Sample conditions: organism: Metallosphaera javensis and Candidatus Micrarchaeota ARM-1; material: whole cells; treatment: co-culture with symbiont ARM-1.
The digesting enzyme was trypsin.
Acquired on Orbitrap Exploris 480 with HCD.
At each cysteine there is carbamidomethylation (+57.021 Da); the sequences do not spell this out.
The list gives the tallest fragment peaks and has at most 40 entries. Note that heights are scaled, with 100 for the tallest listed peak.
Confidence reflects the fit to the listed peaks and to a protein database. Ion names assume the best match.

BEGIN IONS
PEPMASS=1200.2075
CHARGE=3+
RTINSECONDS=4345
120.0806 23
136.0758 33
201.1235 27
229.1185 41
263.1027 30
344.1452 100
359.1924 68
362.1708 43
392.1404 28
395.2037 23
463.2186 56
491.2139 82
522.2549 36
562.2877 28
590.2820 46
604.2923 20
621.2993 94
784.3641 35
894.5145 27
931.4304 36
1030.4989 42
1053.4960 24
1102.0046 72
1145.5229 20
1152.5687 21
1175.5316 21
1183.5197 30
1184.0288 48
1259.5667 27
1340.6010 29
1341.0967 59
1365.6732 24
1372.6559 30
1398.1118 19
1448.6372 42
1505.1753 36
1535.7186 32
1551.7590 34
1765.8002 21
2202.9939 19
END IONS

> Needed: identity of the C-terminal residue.
Arginine, written R.

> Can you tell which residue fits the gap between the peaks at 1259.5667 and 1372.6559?
That is a gap of 113.0892, so it matches leucine or isoleucine (L/I) (residue mass 113.0841).

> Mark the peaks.
395.20 (y(3)); 621.30 (y(5)); 784.36 (y(6)); 931.43 (y(7)); 1030.50 (y(8)); 1145.52 (y(9)); 1259.57 (y(10)); 1372.66 (y(11)); 1535.72 (y(12)); 2202.99 (y(18)); 1102.00 (y(18)^2); 1340.60 (y(22)^2); 1398.11 (y(23)^2); 1448.64 (y(24)^2); 1505.18 (y(25)^2); 229.12 (b(2)); 344.15 (b(3)); 491.21 (b(4)); 590.28 (b(5)); 201.12 (a(2)); 463.22 (a(4)); 562.29 (a(5)); 263.10 (int(DF)); 362.17 (int(DFV)); 120.08 (F immonium); 136.08 (Y immonium); 1341.10 (y(22)^2 13C)

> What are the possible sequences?
VEDFVITDGQEYPMSTNHYLNDVFYPEGYR
Conf.: secure, 99%

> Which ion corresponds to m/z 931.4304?
The ion observed at m/z 931.4304 is y(7). It represents the last 7 residues (FYPEGYR), charge 1+.